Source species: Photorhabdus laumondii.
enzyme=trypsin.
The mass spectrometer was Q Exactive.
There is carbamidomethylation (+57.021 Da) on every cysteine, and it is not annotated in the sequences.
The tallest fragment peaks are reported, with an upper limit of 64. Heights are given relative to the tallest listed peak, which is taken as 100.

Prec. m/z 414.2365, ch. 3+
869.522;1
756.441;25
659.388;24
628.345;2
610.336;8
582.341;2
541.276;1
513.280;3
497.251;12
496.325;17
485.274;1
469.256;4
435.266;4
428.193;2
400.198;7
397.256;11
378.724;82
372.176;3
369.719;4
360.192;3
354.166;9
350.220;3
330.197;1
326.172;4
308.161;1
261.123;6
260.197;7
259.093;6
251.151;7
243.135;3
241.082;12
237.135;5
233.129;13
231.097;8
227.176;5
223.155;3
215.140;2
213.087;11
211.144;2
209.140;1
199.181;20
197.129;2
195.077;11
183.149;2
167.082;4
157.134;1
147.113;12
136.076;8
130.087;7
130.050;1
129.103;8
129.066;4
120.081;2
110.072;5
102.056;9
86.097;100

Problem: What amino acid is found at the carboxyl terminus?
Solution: K = lysine.

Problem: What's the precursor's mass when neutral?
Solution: Applying (m/z − 1.00728) × 3 yields 1239.688 Da.

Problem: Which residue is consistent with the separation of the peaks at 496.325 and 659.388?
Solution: Gap of 163.063 observed, consistent with residue mass 163.063 for tyrosine (Y).

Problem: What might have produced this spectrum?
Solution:
1. EELLPYVHIK, 0.99

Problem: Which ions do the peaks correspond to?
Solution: L/I immonium 86.097 | y6++ 378.724 | y6 756.441 | y5 659.388 | internal-LL-CO 199.181 | y4 496.325 | internal-PY-CO 233.129 | y1 147.113 | internal-PYVH 497.251 | b2-H2O 241.082 | y3 397.256 | a1 102.056 | b3-H2O 354.166 | internal-PYVHI 610.336 | a2 231.097 | Y immonium 136.076 | y1-H2O 129.103 | y1-NH3 130.087 | internal-YVH 400.198 | y2 260.197 | internal-HI 251.151 | b2 259.093 | internal-PY 261.123 | H immonium 110.072 | internal-VH 237.135 | internal-LL 227.176 | y7++ 435.266 | internal-PYV 360.192 | internal-VHI 350.220 | internal-YVHI 513.280 | b3 372.176 | internal-HI-CO 223.155 | internal-EL 243.135 | internal-LP-CO 183.149 | internal-EL-CO 215.140 | internal-LP 211.144 | y5++ 330.197 | internal-VH-CO 209.140 | y7 869.522